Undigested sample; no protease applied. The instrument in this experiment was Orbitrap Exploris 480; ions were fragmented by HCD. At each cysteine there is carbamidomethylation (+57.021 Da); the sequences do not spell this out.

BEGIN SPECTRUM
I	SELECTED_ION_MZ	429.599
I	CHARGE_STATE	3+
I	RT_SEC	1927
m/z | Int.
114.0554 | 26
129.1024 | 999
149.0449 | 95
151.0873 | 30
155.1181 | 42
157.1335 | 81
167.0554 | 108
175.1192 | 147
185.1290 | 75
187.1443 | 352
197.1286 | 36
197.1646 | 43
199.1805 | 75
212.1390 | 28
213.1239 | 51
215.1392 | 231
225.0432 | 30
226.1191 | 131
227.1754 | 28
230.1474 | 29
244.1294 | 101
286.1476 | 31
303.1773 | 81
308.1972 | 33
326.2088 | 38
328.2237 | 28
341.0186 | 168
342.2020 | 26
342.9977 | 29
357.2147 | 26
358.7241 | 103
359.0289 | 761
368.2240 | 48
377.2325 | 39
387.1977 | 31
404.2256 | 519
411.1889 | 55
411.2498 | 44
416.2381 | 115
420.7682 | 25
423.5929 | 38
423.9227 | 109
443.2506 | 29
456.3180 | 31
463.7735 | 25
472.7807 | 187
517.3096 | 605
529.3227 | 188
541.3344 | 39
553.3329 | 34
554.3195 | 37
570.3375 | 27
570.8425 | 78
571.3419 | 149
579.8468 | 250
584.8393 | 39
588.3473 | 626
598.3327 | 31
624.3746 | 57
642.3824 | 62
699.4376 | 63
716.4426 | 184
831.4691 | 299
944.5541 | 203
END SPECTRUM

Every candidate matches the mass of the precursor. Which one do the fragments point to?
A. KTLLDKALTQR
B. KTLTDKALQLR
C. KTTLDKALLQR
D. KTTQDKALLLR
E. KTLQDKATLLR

Answer: A

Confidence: 99%
Ions assigned: y1 175.1192 | y2 303.1773 | y3 404.2256 | y4 517.3096 | y5 588.3473 | y6 716.4426 | y6(2+) 358.7241 | y7 831.4691 | y7(2+) 416.2381 | y8 944.5541 | y8(2+) 472.7807 | y9(2+) 529.3227 | y10(2+) 579.8468 | b2 230.1474 | b4 456.3180 | b5 571.3419 | b6 699.4376 | y2-NH3 286.1476 | y3-NH3 387.1977 | y5-H2O 570.3375 | y8-H2O(2+) 463.7735 | y10-H2O(2+) 570.8425 | b2-H2O 212.1390 | b2-NH3 213.1239 | b3-NH3 326.2088 | b5-H2O 553.3329 | b5-NH3 554.3195 | b7-NH3(2+) 377.2325 | p-H2O(3+) 423.5929 | p-NH3(3+) 423.9227 | AL-CO internal 157.1335 | AL internal 185.1290 | TL-CO internal 187.1443 | TL-H2O internal 197.1286 | LL-CO internal 199.1805 | TL internal 215.1392 | LL internal 227.1754 | DK internal 244.1294 | TLL internal 328.2237 | LLD internal 342.2020 | LDK internal 357.2147 | TLLD internal 443.2506